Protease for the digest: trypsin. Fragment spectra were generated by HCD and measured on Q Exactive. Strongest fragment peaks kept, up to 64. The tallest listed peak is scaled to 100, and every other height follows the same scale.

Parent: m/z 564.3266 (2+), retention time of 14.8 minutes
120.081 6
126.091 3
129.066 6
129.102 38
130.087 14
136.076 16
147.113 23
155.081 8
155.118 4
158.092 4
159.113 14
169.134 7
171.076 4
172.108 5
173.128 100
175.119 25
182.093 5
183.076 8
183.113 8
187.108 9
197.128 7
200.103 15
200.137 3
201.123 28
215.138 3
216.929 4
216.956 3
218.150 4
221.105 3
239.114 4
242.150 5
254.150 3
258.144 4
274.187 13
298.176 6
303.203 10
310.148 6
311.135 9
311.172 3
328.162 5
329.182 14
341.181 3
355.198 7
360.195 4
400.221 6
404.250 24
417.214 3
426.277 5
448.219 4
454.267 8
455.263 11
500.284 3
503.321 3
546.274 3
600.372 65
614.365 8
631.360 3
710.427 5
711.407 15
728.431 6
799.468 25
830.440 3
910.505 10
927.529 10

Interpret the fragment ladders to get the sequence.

Precursor at m/z 564.3266 and 2+, hence neutral mass 1126.639 Da.

Series: y; read from: C-terminus; start: water plus a proton (19.018):
y1 147.113: +128.095 = K
y ion 303.203: +156.090 = a gap (could be R, or G + V, in either order)
y ion 404.250: +101.047 = T
y ion 503.321: +99.071 = V
y ion 600.372: +97.051 = P
y ion 728.431: +128.059 = Q
y ion 799.468: +71.037 = A
y ion 927.529: +128.061 = Q
From the last y ion to the whole peptide (MH+): 200.12 = a gap (could be L/I + S, or T + V, in either order)

b-ion series, N-terminus onward, starting at 1.007 (a proton):
b2 201.123: +200.116 = a gap (could be L/I + S, or T + V, in either order)
b3 329.182: +128.059 = Q
b4 400.221: +71.039 = A

So far the sequence reads <200.116>QAQPVT<156.090>K, with masses in place of the unread parts.

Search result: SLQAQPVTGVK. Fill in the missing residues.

Gap 200.116 -> SL (200.116)
Gap 156.090 -> GV (156.090)
The whole peptide comes to 1126.635 Da, against 1126.639 measured.

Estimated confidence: near certain
Annotation: y1 = 147.113; y3 = 303.203; y4 = 404.250; y5 = 503.321; y6 = 600.372; y7 = 728.431; y8 = 799.468; y9 = 927.529; b2 = 201.123; b3 = 329.182; b4 = 400.221; y1-H2O = 129.102; y1-NH3 = 130.087; y7-H2O = 710.427; y7-NH3 = 711.407; y9-NH3 = 910.505; y9-H2O 2+ = 455.263; b2-H2O = 183.113; b3-H2O = 311.172; a2 = 173.128; PV-CO internal = 169.134; QA-CO internal = 172.108; PV internal = 197.128; QA internal = 200.103; LQ internal = 242.150; VTG internal = 258.144; PVT internal = 298.176; QAQ internal = 328.162; PVTG internal = 355.198; PVTGV internal = 454.267